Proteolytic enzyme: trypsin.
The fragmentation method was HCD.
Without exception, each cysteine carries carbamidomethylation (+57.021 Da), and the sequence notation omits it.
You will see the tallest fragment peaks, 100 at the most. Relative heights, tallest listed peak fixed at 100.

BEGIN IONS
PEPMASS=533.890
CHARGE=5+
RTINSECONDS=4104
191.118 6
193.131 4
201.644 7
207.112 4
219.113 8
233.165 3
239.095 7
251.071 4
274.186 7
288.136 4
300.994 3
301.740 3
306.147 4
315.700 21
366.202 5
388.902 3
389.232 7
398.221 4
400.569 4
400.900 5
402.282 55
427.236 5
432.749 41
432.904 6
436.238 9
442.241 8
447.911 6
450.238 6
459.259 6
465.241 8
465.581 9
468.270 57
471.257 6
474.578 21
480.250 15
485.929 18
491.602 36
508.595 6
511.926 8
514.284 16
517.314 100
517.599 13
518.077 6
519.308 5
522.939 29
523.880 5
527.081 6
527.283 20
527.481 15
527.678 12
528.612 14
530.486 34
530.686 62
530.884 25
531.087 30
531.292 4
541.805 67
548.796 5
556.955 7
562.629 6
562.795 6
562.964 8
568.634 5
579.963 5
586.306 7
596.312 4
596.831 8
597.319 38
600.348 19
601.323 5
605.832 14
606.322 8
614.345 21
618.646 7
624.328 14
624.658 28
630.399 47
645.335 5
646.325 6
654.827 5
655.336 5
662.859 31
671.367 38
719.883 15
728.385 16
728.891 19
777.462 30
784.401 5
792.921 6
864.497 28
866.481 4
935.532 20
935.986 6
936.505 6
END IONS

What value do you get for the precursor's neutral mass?
M = (m/z − 1.00728) × 5 = 2664.414 Da.

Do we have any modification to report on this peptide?
None.

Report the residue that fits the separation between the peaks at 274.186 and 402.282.
Peak-to-peak difference 128.096; matches lysine (K), residue mass 128.095.

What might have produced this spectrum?
SREREQIKSLNNQFASFIDKVR
Conf.: firm
Runners-up: n/a

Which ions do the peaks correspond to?
274.186	y(2)
402.282	y(3)
201.644	y(3)++
517.314	y(4)
630.399	y(5)
315.700	y(5)++
777.462	y(6)
389.232	y(6)++
864.497	y(7)
432.749	y(7)++
935.532	y(8)
468.270	y(8)++
541.805	y(9)++
605.832	y(10)++
662.859	y(11)++
442.241	y(11)+++
719.883	y(12)++
480.250	y(12)+++
450.238	b(7)++
514.284	b(8)++
614.345	b(10)++
671.367	b(11)++
447.911	b(11)+++
728.385	b(12)++
485.929	b(12)+++
528.612	b(13)+++
601.323	b(15)+++
193.131	y(3)-NH3++
459.259	y(8)-H2O++
596.831	y(10)-H2O++
597.319	y(10)-NH3++
548.796	b(9)-H2O++
935.986	b(16)-H2O++
530.486	precursor-NH3^5
191.118	int. FA-CO
219.113	int. FA
288.136	int. FAS-H2O
306.147	int. FAS
530.686	precursor-NH3^5 iso1
530.884	precursor-NH3^5 iso2
531.087	precursor-NH3^5 iso3
728.891	b(12)++ iso1